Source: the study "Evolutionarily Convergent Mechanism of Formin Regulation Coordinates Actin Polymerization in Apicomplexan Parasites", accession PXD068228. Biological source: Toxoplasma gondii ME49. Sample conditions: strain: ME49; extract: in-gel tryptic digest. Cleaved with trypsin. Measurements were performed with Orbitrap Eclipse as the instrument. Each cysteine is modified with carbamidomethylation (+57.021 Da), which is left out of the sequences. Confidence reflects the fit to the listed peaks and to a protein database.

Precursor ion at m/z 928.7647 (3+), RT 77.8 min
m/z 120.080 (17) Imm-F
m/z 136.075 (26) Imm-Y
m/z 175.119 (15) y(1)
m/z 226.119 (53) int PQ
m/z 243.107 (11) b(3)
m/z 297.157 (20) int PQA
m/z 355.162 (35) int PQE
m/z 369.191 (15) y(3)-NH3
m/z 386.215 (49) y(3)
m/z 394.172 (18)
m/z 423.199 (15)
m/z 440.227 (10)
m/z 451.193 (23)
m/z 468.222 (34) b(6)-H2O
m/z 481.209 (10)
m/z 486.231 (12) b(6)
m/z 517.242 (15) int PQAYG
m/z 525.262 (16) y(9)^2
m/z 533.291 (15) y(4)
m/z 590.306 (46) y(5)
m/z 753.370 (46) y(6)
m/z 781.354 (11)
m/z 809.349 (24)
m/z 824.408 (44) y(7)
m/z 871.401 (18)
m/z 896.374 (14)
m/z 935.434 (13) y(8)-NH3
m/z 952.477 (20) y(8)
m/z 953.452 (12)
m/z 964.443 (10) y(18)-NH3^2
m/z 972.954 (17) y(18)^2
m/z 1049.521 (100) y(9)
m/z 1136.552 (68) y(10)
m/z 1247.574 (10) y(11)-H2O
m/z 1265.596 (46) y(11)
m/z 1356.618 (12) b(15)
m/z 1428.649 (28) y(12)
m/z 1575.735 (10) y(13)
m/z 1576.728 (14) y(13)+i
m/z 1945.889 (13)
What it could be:
- GGQGSVPQEPGSGAFYESPQAYGFPNR [0.99]
Theoretical neutral mass: 2783.2576 Da
Share of listed intensity explained: 83%
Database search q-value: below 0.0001
Protein match: RNA recognition motif-containing protein (TGME49_270880, S8F1H5)
Observed mass: 2783.272 Da